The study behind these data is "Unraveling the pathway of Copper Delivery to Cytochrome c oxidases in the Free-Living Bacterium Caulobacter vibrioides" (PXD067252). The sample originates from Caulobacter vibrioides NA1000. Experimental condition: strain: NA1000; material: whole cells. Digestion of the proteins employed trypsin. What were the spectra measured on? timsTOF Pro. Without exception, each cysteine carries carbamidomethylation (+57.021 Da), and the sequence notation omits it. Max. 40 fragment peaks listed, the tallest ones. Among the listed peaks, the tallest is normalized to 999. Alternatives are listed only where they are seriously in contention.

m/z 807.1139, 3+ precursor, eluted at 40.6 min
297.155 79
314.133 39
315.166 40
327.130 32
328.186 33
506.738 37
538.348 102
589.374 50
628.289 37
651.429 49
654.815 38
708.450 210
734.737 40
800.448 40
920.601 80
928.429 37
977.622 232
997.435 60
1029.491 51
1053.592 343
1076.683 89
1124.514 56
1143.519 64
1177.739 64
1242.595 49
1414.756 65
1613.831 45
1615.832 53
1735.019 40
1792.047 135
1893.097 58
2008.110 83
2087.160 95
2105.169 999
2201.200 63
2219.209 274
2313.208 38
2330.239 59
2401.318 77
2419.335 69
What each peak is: 538.348 = y4, 651.429 = y5, 708.450 = y6, 920.601 = y8, 977.622 = y9, 1076.683 = y10, 1177.739 = y11, 589.374 = y11^2, 1735.019 = y16, 1792.047 = y17, 1893.097 = y18, 2008.110 = y19, 2105.169 = y20, 2219.209 = y21, 315.166 = b3, 628.289 = b6, 1143.519 = b11, 1242.595 = b12, 2087.160 = y20-H2O, 2201.200 = y21-H2O, 297.155 = b3-H2O, 2419.335 = precursor, 314.133 = int(PDT), 327.130 = int(NPD)
Sequences that fit:
#1 VTNPDTGQTTQVTVGLVGLHIIR | secure
Modified residues: none; Chemical formula: C105H179N31O34; Matched intensity: 74%; Cleavages seen: 14 of 22; Taxon: Caulobacter vibrioides; Neutral mass: 2418.320 Da